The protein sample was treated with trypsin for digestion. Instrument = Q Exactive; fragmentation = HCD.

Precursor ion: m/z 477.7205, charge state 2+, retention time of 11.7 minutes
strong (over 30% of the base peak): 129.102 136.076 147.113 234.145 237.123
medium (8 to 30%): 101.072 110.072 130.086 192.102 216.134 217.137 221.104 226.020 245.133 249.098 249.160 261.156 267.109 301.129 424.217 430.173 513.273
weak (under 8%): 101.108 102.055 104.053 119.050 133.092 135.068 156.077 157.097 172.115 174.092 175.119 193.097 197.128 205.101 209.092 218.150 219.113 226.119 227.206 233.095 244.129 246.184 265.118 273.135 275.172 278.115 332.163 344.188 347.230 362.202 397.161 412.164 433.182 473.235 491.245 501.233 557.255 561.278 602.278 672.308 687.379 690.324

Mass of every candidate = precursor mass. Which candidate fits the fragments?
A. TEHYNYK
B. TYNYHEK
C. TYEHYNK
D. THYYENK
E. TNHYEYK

Select C (TYEHYNK).

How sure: firm
Annotated peaks: K immonium 101.108 | E immonium 102.055 | H immonium 110.072 | y1-H2O 129.102 | y1-NH3 130.086 | Y immonium 136.076 | y1 147.113 | a2 237.123 | y2-NH3 244.129 | y2 261.156 | b2 265.118 | int. YEH-H2O 412.164 | y3 424.217 | int. YEH 430.173 | y4 561.278 | y5-H2O 672.308 | y5 690.324